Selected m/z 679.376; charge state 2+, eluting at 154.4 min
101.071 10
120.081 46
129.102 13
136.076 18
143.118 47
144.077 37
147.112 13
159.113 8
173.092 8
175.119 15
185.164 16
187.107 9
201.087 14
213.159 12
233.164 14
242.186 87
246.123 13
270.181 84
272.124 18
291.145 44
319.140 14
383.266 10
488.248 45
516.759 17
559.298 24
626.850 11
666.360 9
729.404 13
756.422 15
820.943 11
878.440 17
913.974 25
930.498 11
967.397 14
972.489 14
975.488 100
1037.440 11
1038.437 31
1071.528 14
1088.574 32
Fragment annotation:
y1 +R 175.12
y6 666.36
y8 +PD 878.44
y9 +P 975.49
y9(2+) 488.25
y10 +I 1088.57
b2 +[Carbamidomethyl]-LV 270.18
b3 +I 383.27
a1 143.12
a2 242.19
internal-VI-CO 185.16
internal-VI 213.16
immonium Y 136.08
Proposed peptide: [Carbamidomethyl]-LVIPPDLAYGSR
ID confidence: 30%
Alternatives: something else - 70%

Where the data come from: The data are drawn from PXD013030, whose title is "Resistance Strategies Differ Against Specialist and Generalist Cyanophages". The sample was digested using trypsin. The fragmentation method was HCD, and the measurements were made on Q Exactive.